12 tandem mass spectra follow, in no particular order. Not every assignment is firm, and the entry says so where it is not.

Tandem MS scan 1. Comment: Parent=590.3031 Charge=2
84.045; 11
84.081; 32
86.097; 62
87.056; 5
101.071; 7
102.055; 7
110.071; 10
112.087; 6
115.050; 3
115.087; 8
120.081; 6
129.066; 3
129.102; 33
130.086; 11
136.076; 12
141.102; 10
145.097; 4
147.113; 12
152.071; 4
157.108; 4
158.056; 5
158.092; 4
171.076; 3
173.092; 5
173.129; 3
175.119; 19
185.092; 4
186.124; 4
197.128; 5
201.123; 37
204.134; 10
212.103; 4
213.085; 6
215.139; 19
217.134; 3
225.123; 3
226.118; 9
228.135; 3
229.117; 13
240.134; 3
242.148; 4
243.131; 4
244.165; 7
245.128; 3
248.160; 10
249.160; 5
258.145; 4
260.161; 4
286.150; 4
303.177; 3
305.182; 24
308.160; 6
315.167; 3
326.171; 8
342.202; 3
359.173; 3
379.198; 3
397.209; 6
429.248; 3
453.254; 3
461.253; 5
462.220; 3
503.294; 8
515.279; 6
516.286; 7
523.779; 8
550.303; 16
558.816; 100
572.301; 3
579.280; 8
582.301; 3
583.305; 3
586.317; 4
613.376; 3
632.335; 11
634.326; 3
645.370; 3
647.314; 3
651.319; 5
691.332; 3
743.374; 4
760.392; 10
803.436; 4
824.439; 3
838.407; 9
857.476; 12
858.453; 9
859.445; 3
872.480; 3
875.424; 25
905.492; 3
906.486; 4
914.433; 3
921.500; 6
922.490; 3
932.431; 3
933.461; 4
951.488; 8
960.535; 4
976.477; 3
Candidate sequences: {"DLLFRDD[+57.0215]TK": "tentative", "DLLFRDDTK[+57.0215]": "speculative"}
Positional isomers that this scan does not fully resolve.
What each peak is for the first candidate:
84.08 → K-NH3 immonium
86.10 → L/I immonium
112.09 → R-NH3 immonium
120.08 → F immonium
129.10 → y1-H2O+
130.09 → y1-NH3+
147.11 → y1+
201.12 → a2+
229.12 → b2+
248.16 → y2+
342.20 → b3+
523.78 → y8-H2O++
645.37 → b5+
691.33 → y5+
743.37 → b6-NH3+
760.39 → b6+
838.41 → y6+
914.43 → b7-H2O+
932.43 → b7+
951.49 → y7+

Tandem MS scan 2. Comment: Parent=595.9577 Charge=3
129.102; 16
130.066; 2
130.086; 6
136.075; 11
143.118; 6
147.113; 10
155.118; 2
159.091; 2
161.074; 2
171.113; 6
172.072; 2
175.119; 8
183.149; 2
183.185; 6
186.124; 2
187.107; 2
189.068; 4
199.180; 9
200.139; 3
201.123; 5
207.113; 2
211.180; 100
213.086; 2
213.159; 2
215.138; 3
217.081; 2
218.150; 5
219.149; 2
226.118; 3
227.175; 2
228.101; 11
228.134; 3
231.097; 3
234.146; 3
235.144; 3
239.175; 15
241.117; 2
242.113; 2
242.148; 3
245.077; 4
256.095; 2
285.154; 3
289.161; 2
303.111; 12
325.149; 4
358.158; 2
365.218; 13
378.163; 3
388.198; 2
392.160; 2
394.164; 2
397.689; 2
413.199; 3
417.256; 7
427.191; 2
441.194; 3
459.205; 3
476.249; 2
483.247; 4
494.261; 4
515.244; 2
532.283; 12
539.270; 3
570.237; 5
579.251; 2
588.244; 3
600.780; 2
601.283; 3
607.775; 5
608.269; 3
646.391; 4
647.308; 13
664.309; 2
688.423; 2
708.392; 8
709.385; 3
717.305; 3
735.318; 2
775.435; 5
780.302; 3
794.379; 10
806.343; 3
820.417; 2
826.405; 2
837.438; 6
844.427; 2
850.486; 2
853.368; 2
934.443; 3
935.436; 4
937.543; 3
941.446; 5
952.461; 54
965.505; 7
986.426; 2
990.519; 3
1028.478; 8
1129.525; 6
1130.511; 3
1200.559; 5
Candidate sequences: {"MGNLGIATSFFN[+0.9840]DKNR": "firm"}
Modified residues: deamidation on N12 | Stretches of unproven order: M1-G2, L4-I6
What each peak is:
161.07 → a2+
175.12 → y1+
189.07 → b2+
289.16 → y2+
303.11 → b3+
397.69 → y6++
417.26 → y3+
532.28 → y4+
600.78 → y10++
601.28 → y10++ isotope
647.31 → y5+
794.38 → y6+
941.45 → y7+
1028.48 → y8+
1129.53 → y9+
1200.56 → y10+

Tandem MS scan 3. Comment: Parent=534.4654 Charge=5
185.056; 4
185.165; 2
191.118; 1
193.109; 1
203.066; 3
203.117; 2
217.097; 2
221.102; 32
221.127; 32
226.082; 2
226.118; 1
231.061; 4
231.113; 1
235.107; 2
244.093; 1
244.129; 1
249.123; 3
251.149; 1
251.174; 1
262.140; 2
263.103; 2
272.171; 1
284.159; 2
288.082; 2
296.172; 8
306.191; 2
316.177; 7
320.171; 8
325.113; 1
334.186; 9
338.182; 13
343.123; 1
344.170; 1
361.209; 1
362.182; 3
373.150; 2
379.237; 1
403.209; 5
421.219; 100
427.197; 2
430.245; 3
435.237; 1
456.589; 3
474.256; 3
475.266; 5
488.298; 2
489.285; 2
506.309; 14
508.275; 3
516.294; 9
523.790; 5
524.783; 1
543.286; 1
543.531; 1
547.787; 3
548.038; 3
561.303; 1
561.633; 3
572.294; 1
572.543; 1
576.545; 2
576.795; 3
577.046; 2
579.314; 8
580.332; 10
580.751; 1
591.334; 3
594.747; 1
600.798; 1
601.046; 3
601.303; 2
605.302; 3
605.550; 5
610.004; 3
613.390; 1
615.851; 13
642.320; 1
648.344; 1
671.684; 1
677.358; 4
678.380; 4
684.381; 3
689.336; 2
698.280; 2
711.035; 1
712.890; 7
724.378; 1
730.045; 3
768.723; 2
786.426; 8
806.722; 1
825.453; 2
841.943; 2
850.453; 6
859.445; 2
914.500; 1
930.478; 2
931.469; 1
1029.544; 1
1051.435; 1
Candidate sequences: {"TFDDGTSDKQFGHALVAGIDRYPR via the M+2 peak": "firm"}
Modified residues: none | Stretches of unproven order: T1-F2, A17-D20, P23-R24
What each peak is:
221.13 → a2+
231.11 → b2-H2O+
249.12 → b2+
272.17 → y2+
288.08 → int(DDG)
296.17 → y4++
435.24 → y3+
456.59 → y12+++
474.26 → y8++
523.79 → y9++
580.33 → y10++
591.33 → y4+
610.00 → y16+++
615.85 → y11++
648.34 → y17+++
677.36 → y18+++
684.38 → y12++
689.34 → y5-NH3+
711.04 → y19+++
712.89 → y13++
730.05 → y20+++
786.43 → y14++
841.94 → y15-NH3++
850.45 → y15++
859.45 → y7-NH3+
914.50 → y16++
930.48 → y8-NH3+
1029.54 → y9-NH3+

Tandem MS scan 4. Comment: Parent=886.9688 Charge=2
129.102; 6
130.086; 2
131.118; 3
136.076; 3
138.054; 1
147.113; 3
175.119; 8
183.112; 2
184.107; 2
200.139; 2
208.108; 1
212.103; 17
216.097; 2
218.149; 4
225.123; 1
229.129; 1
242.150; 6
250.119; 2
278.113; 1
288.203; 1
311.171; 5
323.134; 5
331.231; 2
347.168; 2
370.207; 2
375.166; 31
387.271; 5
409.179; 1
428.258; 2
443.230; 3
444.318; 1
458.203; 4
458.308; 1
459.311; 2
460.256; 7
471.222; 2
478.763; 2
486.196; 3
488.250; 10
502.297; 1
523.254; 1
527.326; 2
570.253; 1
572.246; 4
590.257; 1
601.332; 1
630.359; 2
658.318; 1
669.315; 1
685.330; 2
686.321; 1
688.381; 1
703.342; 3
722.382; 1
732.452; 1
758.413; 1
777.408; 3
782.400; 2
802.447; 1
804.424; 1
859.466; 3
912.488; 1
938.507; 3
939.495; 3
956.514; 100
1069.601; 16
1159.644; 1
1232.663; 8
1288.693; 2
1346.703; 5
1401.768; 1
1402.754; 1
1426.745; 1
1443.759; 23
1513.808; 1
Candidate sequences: {"ISQPNYIPTQQDVLR via the M+1 peak": "firm"}
Modified residues: none | Stretches of unproven order: I1-Q3
What each peak is:
136.08 → Y immonium
175.12 → y1+
183.11 → b2-H2O+
184.11 → int(PN-CO)
212.10 → int(PN)
216.10 → int(SQ)
250.12 → int(NY-CO)
278.11 → int(NY)
288.20 → y2+
311.17 → b3-H2O+
375.17 → int(PNY)
387.27 → y3+
471.22 → int(QQDV)
478.76 → y8++
488.25 → int(PNYI)
502.30 → y4+
523.25 → b5-NH3+
570.25 → int(PTQQD)
630.36 → y5+
669.32 → int(PTQQDV)
685.33 → b6-H2O+
703.34 → b6+
722.38 → y12++
758.41 → y6+
777.41 → y13-H2O++
859.47 → y7+
938.51 → y8-H2O+
939.50 → y8-NH3+
956.51 → y8+
1069.60 → y9+
1232.66 → y10+
1346.70 → y11+
1443.76 → y12+

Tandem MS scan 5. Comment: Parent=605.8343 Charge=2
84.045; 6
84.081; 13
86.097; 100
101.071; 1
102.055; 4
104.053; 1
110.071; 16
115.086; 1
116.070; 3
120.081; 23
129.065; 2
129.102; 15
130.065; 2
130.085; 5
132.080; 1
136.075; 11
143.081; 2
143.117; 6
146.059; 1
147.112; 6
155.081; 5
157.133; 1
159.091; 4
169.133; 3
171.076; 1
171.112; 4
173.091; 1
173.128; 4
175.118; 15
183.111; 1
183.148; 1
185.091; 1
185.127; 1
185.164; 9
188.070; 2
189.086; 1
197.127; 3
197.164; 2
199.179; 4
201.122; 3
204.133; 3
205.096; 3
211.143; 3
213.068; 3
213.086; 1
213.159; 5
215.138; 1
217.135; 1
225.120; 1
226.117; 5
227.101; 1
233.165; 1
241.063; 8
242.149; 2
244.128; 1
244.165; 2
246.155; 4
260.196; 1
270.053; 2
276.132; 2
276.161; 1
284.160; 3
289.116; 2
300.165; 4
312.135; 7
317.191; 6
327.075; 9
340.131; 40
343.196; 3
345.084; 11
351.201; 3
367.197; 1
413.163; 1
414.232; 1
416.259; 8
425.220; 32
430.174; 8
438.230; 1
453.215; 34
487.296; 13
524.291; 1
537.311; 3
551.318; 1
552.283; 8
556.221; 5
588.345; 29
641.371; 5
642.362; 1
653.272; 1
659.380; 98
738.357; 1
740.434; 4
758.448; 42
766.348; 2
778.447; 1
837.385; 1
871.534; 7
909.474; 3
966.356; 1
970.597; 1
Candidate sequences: {"C[+39.9949]PVLVATAVAAR": "fair"}
What each peak is:
86.10 → L/I immonium
115.09 → int(AA-CO)
143.08 → int(AA)
143.12 → int(VA-CO)
155.08 → int(AT-H2O)
169.13 → int(PV-CO)
171.11 → int(VA)
173.09 → int(AT)
175.12 → y1+
185.16 → int(VL-CO)
197.13 → int(PV)
213.07 → a2+
213.16 → int(VL)
226.12 → int(ATA-H2O)
241.06 → b2+
242.15 → int(AVA)
244.13 → int(ATA)
246.16 → y2+
300.17 → y3-NH3+
312.14 → a3+
317.19 → y3+
340.13 → b3+
343.20 → int(VATA)
416.26 → y4+
425.22 → a4+
453.22 → b4+
487.30 → y5+
524.29 → a5+
552.28 → b5+
588.35 → y6+
641.37 → y7-H2O+
659.38 → y7+
740.43 → y8-H2O+
758.45 → y8+
871.53 → y9+
970.60 → y10+

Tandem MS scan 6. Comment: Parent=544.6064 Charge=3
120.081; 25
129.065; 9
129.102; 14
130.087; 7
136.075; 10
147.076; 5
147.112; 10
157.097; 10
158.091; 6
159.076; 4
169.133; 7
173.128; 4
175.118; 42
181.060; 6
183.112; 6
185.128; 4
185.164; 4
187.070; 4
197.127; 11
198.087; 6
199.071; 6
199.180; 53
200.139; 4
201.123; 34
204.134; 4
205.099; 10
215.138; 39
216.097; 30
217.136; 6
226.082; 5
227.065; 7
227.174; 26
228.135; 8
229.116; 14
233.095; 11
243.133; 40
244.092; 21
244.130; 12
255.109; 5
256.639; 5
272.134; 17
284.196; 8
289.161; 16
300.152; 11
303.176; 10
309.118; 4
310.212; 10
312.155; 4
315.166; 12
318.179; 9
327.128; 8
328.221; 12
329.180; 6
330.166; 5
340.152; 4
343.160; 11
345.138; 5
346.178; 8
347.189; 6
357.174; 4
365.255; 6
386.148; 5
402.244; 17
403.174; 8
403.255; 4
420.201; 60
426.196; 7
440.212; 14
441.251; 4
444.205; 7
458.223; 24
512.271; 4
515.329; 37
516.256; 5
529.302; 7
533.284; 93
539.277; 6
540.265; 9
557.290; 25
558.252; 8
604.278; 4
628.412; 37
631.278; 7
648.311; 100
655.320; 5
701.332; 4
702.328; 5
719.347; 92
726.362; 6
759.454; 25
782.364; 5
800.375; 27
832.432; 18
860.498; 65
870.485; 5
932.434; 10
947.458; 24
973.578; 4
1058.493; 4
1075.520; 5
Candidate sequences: {"LESQVQDLADLMNR": "firm"}
Modified residues: none | Stretches of unproven order: L1-E2
What each peak is:
158.09 → y1-NH3+
159.08 → int(AD-CO)
175.12 → y1+
185.13 → int(LA)
187.07 → int(AD)
198.09 → int(SQ-H2O)
200.14 → int(QV-CO)
201.12 → int(DL-CO)
215.14 → a2+
216.10 → int(SQ)
228.14 → int(QV)
229.12 → int(DL)
243.13 → b2+
244.09 → int(QD)
272.13 → y2-NH3+
289.16 → y2+
300.15 → int(DLA)
312.16 → b3-H2O+
315.17 → int(SQV)
327.13 → int(ESQ-H2O)
330.17 → b3+
343.16 → int(VQD)
345.14 → int(ESQ)
357.17 → int(QDL)
403.17 → y3-NH3+
420.20 → y3+
440.21 → b4-H2O+
444.21 → int(ESQV)
458.22 → b4+
516.26 → y4-NH3+
533.28 → y4+
539.28 → b5-H2O+
540.27 → b5-NH3+
557.29 → b5+
631.28 → y5-NH3+
648.31 → y5+
701.33 → y6-H2O+
702.33 → y6-NH3+
719.35 → y6+
782.36 → b7-H2O+
800.38 → b7+
832.43 → y7+
947.46 → y8+
1058.49 → y9-NH3+
1075.52 → y9+

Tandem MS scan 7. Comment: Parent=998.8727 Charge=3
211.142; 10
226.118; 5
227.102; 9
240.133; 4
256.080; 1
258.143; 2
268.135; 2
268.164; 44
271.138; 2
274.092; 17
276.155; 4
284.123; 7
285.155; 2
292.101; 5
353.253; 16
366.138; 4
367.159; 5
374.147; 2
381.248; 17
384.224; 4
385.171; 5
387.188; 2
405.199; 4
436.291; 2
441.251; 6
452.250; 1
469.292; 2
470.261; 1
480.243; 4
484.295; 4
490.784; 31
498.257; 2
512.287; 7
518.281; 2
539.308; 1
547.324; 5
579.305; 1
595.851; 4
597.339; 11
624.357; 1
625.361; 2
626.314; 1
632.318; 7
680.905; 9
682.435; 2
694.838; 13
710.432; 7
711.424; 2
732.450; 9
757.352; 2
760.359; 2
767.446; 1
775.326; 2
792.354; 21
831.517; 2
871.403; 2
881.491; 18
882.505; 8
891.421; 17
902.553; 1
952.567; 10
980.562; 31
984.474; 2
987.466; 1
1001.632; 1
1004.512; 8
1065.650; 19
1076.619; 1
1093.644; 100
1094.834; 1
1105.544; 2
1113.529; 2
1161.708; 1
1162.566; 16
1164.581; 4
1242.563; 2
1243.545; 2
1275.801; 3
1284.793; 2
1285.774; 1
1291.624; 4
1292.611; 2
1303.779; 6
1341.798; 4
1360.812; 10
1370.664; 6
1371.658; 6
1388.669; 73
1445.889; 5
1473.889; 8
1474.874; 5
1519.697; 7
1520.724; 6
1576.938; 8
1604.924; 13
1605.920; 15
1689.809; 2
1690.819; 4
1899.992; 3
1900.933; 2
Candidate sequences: {"RAQLQIGNVLPIGLMPEGTIVC[+57.0215]NLEEK via the M+2 peak": "firm"}
Modified residues: carbamidomethylation on C22 | Stretches of unproven order: R1-L4, E26-K27
What each peak is:
211.14 → int(LP)
227.10 → int(PE)
258.14 → y2-H2O+
268.16 → int(PIG)
271.14 → int(GNV)
276.16 → y2+
284.12 → int(PEG)
285.16 → int(IGN)
374.15 → int(VC[+57.0215]N)
381.25 → int(LPIG)
384.22 → b7++
385.17 → int(PEGT)
387.19 → y3-H2O+
405.20 → y3+
441.25 → b8++
469.29 → b4+
490.78 → b9++
498.26 → int(PEGTI)
512.29 → int(PIGLM)
518.28 → y4+
547.32 → b10++
595.85 → b11++
597.34 → b5+
632.32 → y5+
680.91 → b13++
682.44 → a6+
694.84 → y12++
710.43 → b6+
760.36 → y13++
767.45 → b7+
775.33 → y6-NH3+
792.35 → y6+
881.49 → b8+
891.42 → y7+
952.57 → a9+
980.56 → b9+
1004.51 → y8+
1065.65 → a10+
1076.62 → b10-NH3+
1093.64 → b10+
1105.54 → y9+
1162.57 → y10+
1285.77 → b12-H2O+
1291.62 → y11+
1303.78 → b12+
1360.81 → b13+
1370.66 → y12-H2O+
1371.66 → y12-NH3+
1388.67 → y12+
1445.89 → a14+
1473.89 → b14+
1519.70 → y13+
1576.94 → a15+
1604.92 → b15+
1605.92 → b15+ isotope
1689.81 → y15+
1690.82 → y15+ isotope

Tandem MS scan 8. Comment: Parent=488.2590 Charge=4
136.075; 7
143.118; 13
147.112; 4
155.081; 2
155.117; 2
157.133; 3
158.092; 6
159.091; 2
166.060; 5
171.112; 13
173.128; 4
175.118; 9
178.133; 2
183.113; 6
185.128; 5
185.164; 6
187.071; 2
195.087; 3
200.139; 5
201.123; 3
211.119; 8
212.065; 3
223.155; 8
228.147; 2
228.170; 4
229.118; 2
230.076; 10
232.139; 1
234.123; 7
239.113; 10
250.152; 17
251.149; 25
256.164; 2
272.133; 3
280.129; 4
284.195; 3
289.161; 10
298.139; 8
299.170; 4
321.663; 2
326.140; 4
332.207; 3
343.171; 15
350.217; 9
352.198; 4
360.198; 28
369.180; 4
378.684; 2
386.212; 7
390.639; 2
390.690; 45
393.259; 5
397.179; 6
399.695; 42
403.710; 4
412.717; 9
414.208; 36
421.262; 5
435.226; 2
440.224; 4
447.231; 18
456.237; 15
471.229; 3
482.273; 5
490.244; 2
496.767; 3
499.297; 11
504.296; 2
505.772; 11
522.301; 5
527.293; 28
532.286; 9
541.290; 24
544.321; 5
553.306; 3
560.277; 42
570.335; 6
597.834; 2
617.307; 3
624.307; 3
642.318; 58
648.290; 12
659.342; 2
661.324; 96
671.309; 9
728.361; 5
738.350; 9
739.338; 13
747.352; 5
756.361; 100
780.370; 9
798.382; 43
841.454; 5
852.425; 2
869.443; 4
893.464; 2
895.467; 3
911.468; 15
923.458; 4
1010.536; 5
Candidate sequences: {"ARN[+0.9840]ALDNLAVLHTAEAGGR": "good"}
Modified residues: deamidation on N3 | Stretches of unproven order: A1-R2, A14-E15
What each peak is:
143.12 → int(AV-CO)
157.13 → int(AL-CO)
158.09 → y1-NH3+
171.11 → int(AV)
175.12 → y1+
185.13 → int(AL)
187.07 → int(N[+0.9840]A)
201.12 → int(LD-CO)
211.12 → b2-NH3+
223.16 → int(LH-CO)
228.15 → b2+
229.12 → int(LD)
230.08 → int(DN)
232.14 → y2+
239.11 → int(HT)
251.15 → int(LH)
272.13 → y3-NH3+
284.20 → int(LAV)
289.16 → y3+
299.17 → int(NLA)
321.66 → b6++
343.17 → b3+
350.22 → int(VLH)
352.20 → int(LHT)
360.20 → y4+
378.68 → b7++
386.21 → a4+
390.69 → y8-H2O++
397.18 → b4-NH3+
399.70 → y8++
414.21 → b4+
435.23 → b8++
447.23 → y9-H2O++
456.24 → y9++
471.23 → y5-H2O+
496.77 → y10-H2O++
499.30 → a5+
505.77 → y10++
527.29 → b5+
532.29 → y11-H2O++
541.29 → y11++
560.28 → y6+
597.83 → y12++
624.31 → b6-H2O+
642.32 → b6+
661.32 → y7+
738.35 → b7-H2O+
739.34 → b7-NH3+
756.36 → b7+
780.37 → y8-H2O+
798.38 → y8+
841.45 → a8+
852.43 → b8-NH3+
869.44 → b8+
893.46 → y9-H2O+
911.47 → y9+
923.46 → b9-NH3+
1010.54 → y10+

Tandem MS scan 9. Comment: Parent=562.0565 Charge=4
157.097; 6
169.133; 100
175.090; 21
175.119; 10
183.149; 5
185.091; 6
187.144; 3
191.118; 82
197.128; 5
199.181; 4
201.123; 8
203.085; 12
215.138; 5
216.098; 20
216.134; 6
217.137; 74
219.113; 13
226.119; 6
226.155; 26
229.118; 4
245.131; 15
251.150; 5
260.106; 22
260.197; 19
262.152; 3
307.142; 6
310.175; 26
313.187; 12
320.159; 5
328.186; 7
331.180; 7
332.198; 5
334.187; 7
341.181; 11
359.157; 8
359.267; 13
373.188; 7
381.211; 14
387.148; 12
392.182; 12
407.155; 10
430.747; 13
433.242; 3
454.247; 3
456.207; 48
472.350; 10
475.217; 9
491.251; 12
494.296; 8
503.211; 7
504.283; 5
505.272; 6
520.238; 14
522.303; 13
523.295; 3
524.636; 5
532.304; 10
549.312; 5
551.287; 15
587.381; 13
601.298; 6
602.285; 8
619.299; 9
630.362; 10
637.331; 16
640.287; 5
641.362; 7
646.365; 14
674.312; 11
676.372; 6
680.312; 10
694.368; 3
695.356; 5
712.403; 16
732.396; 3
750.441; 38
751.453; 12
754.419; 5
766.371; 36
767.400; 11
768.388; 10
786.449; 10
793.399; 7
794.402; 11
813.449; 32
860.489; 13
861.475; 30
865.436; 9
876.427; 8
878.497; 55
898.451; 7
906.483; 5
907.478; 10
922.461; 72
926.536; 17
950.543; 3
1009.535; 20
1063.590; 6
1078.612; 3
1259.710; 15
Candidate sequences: {"AFPKDDP[+15.9949]AKPVHLTAFLAYK": "fair"}
What each peak is:
191.12 → a2+
219.11 → b2+
310.18 → y2+
313.19 → int(P[+15.9949]AK)
320.16 → int(TAF)
332.20 → int(AFL)
334.19 → int(PVH)
341.18 → int(PKD)
359.16 → int(KDD)
381.21 → y3+
433.24 → int(LTAF)
456.21 → int(PKDD)
494.30 → y4+
523.30 → y9-H2O++
524.64 → y14+++
532.30 → y9++
630.36 → y11++
641.36 → y5+
646.37 → int(P[+15.9949]AKPVH)
674.31 → b6+
676.37 → y18+++
712.40 → y6+
767.40 → b14++
786.45 → y14++
794.40 → b15-NH3++
813.45 → y7+
926.54 → y8+
1063.59 → y9+
1259.71 → y11+

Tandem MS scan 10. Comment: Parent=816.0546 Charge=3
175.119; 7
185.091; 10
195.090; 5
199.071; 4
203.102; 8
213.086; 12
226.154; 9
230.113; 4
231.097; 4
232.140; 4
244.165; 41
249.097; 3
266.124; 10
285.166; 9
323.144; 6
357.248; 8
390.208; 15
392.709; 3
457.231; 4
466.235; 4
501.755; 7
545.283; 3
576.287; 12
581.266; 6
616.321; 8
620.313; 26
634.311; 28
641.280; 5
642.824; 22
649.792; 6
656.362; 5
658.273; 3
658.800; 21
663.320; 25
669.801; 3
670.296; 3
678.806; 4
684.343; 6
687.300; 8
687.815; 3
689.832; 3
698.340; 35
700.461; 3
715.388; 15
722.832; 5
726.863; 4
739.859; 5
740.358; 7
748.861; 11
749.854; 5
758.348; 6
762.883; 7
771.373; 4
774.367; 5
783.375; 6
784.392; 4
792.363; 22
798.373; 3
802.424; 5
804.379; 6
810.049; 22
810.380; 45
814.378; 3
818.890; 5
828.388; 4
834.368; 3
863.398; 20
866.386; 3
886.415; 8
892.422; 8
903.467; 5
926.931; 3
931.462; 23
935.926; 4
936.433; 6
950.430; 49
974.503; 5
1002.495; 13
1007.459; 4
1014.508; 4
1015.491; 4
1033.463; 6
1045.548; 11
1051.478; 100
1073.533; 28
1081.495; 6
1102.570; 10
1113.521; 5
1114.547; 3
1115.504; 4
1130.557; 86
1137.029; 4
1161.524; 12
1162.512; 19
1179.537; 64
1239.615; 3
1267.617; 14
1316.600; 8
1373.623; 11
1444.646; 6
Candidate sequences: not identified

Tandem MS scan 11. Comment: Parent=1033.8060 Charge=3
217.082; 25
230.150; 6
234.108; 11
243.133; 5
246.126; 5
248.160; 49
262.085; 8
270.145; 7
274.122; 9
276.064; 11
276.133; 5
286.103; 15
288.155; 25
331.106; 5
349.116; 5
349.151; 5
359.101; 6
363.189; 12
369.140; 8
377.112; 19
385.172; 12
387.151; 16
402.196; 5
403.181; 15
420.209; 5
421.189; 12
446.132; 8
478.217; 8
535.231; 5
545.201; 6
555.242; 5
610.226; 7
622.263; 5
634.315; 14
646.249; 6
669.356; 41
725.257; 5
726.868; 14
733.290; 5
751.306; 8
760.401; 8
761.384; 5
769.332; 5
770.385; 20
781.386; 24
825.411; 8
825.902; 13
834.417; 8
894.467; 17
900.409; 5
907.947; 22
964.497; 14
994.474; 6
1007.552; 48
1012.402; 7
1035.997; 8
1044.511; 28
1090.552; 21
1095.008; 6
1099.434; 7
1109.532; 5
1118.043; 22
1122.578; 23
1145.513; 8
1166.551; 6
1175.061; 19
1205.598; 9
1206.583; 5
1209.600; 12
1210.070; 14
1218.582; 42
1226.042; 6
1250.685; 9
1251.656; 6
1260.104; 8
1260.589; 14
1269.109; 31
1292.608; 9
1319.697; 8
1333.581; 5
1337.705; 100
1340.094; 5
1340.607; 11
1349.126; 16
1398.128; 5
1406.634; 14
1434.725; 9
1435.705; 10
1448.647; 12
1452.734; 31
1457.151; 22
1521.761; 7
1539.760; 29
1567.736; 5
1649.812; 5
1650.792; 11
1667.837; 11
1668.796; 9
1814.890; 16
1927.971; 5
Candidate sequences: {"SVTDC[+57.0215]TSNFC[+57.0215]LFQSN[+0.9840]SKDLLFRDDTK": "firm"}
Modified residues: carbamidomethylation on C5, carbamidomethylation on C10 and deamidation on N15 | Stretches of unproven order: S1-V2, T25-K26
What each peak is:
217.08 → int(TD)
230.15 → y2-H2O+
246.13 → int(C[+57.0215]L-CO)
248.16 → y2+
262.09 → int(C[+57.0215]T)
270.15 → b3-H2O+
274.12 → int(C[+57.0215]L)
276.06 → int(DC[+57.0215])
276.13 → int(FQ)
288.16 → b3+
331.11 → int(C[+57.0215]TS-H2O)
349.12 → int(C[+57.0215]TS)
349.15 → int(SNF)
359.10 → int(TDC[+57.0215]-H2O)
363.19 → y3+
377.11 → int(TDC[+57.0215])
385.17 → b4-H2O+
403.18 → b4+
421.19 → int(FC[+57.0215]L)
478.22 → y4+
535.23 → int(NFC[+57.0215]L)
545.20 → b5-H2O+
634.32 → y5+
646.25 → b6-H2O+
669.36 → y11++
726.87 → y12++
733.29 → b7-H2O+
761.38 → y13-H2O++
770.39 → y13++
781.39 → y6+
825.41 → y14-H2O++
825.90 → y14-NH3++
834.42 → y14++
894.47 → y7+
907.95 → y15++
964.50 → y16++
1007.55 → y8+
1012.40 → b9+
1036.00 → y17-NH3++
1044.51 → y17++
1109.53 → y18-NH3++
1118.04 → y18++
1122.58 → y9+
1166.55 → y19-NH3++
1175.06 → y19++
1210.07 → y20-NH3++
1218.58 → y20++
1250.69 → y10+
1260.10 → y21-H2O++
1260.59 → y21-NH3++
1269.11 → y21++
1319.70 → y11-H2O+
1337.71 → y11+
1340.09 → y22-H2O++
1340.61 → y22-NH3++
1349.13 → y22++
1398.13 → y23-NH3++
1406.63 → y23++
1434.73 → y12-H2O+
1435.71 → y12-NH3+
1448.65 → y24-NH3++
1452.73 → y12+
1457.15 → y24++
1521.76 → y13-H2O+
1539.76 → y13+
1649.81 → y14-H2O+
1650.79 → y14-NH3+
1667.84 → y14+
1814.89 → y15+
1927.97 → y16+

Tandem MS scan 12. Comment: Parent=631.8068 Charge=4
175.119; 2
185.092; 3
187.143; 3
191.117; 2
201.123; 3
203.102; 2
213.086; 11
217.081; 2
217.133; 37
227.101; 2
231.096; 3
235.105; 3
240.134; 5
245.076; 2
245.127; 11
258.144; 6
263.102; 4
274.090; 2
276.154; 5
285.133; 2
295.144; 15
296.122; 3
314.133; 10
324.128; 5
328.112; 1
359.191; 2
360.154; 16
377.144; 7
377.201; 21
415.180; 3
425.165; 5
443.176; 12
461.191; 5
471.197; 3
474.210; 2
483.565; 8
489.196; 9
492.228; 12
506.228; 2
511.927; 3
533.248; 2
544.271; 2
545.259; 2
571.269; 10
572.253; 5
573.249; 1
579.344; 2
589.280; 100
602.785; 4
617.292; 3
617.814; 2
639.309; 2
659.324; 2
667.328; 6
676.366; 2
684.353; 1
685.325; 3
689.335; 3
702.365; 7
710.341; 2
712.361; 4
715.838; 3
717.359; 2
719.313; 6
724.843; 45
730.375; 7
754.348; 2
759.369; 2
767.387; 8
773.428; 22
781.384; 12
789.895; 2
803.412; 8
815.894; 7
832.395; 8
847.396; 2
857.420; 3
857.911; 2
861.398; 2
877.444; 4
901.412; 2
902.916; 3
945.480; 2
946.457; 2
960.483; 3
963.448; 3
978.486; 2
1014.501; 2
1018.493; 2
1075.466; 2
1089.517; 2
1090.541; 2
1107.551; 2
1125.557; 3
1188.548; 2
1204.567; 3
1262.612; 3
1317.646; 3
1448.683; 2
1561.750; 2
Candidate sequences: {"[+26.0157]-AFDEKLFTFHADIC[+57.0215]TLPDTEK": "good"}
Modified residues: an acetaldehyde adduct on the N-terminus and carbamidomethylation on C14 | Stretches of unproven order: A1-F2, E20-K21
What each peak is:
185.09 → int(PD-CO)
203.10 → int(TE-CO)
213.09 → int(PD)
217.08 → int(DT)
217.13 → a2+
231.10 → int(TE)
235.11 → int(FD-CO)
245.08 → int(DE)
245.13 → b2+
258.14 → y2-H2O+
263.10 → int(FD)
276.15 → y2+
285.13 → int(FH)
295.14 → y5++
296.12 → int(PDT-H2O)
314.13 → int(PDT)
324.13 → int(HAD)
359.19 → y3-H2O+
360.15 → b3+
377.20 → y3+
443.18 → int(PDTE)
471.20 → int(FHAD)
483.57 → b12+++
489.20 → b4+
492.23 → y4+
533.25 → int(FTFH)
571.27 → y5-H2O+
572.25 → y5-NH3+
589.28 → y5+
617.29 → b5+
667.33 → b11++
684.35 → y6-H2O+
702.37 → y6+
712.36 → b6-H2O+
715.84 → b12-H2O++
724.84 → b12++
730.38 → b6+
781.38 → b13++
803.41 → y7+
861.40 → b14++
877.44 → b7+
902.92 → b15-H2O++
960.48 → b8-H2O+
963.45 → y8+
978.49 → b8+
1107.55 → b9-H2O+
1125.56 → b9+
1262.61 → b10+
1448.68 → b12+
1561.75 → b13+

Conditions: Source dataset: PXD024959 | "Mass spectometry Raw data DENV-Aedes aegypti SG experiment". Species in the dataset: Aedes aegypti and Dengue virus. The study looks for Aedes aegypti salivary gland proteins that bind dengue virus particles. Sucrose-purified DENV2 virions were incubated with or without salivary gland extract, re-purified on a sucrose gradient and analysed by LC-MS/MS in three biological replicates. Candidate binders were then tested by RNAi in cells and mosquitoes. Enzyme used for proteolysis: trypsin.